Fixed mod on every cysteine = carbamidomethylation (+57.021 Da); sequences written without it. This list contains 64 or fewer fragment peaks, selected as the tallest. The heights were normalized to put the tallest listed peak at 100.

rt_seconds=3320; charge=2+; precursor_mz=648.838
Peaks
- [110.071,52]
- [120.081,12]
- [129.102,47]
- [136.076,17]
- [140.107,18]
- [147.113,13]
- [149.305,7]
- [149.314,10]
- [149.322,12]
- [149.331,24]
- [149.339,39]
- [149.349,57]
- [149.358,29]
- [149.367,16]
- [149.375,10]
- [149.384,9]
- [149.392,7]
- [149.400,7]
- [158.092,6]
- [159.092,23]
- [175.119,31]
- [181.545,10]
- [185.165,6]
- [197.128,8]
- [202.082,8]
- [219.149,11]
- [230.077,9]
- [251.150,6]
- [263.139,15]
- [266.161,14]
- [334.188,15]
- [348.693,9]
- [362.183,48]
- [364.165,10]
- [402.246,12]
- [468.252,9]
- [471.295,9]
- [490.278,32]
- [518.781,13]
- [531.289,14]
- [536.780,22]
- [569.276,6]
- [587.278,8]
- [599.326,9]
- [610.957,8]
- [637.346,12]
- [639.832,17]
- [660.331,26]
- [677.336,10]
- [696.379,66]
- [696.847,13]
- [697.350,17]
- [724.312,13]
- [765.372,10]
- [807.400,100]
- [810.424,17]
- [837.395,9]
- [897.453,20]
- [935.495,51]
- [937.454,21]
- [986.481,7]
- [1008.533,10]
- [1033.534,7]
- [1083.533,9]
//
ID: (-17.03)-QIHKFEELNR
Estimated confidence: 99%
Modified residues: cyclisation to pyroglutamate on the N-terminus
Monoisotopic mass: 1295.6622 Da
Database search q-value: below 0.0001
Protein match: Eukaryotic translation initiation factor 3 subunit L (EIF3L, Q9Y262)
Neutral mass: 1295.661 Da
Order taken from the database: Q1-I2, L8-N9
Ion assignments:
  110.07 imm H
  120.08 imm F
  158.09 y1-NH3+
  175.12 y1+
  197.13 a2+
  334.19 a3+
  362.18 b3+
  402.25 y3+
  468.25 y7++
  490.28 b4+
  531.29 y4+
  536.78 y8++
  637.35 b5+
  639.83 p-H2O++
  660.33 y5+
  807.40 y6+
  935.50 y7+

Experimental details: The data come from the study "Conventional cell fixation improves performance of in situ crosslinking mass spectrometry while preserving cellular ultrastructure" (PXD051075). The study's record names Escherichia coli and Homo sapiens. Conditions of this sample: strain: A549; material: cells; treatment: 4% formaldehyde fixation; dose: 1 mM labeling reagent; time: 30 min labeling; medium: Ham's F-12K with 10% FBS. Protease used: trypsin. The instrument was Orbitrap Eclipse, and the fragmentation method was HCD.